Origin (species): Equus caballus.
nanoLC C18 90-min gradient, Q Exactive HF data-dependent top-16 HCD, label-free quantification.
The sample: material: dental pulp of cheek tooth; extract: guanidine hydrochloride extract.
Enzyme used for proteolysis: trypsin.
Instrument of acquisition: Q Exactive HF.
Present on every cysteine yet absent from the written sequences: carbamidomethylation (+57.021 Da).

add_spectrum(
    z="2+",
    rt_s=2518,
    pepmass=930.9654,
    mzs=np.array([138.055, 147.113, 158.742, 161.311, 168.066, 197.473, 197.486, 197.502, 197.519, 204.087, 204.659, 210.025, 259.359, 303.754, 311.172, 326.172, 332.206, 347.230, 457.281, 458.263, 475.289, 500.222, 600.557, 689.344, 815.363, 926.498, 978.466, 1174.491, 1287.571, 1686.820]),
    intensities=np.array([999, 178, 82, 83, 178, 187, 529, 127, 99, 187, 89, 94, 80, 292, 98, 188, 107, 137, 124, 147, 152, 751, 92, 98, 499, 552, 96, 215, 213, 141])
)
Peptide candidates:
1. GNRGDSIDQCALVQSIK [90%]
Modifications: only the fixed ones | Elemental formula: C75H129N25O28S | Monoisotopic mass: 1859.9160 Da | Intensity explained: 35% | Backbone bonds with an ion: 7 of 16 | Source protein: Collagen alpha-3(VI) chain (COL6A3, A0A5F5PTP6) | Location: 2474-2490 | Species: Equus caballus | Observed mass: 1859.916 Da | Order not fixed by the main ion series: G1-D5, S6-D8, Q9-A11, S15-I16
Fragment matches: {"b5": 500.222, "b8": 815.363, "b11": 1174.491, "b12": 1287.571, "y1": 147.113, "y4": 475.289, "y4-NH3": 458.263, "y3": 347.230, "y4-H2O": 457.281}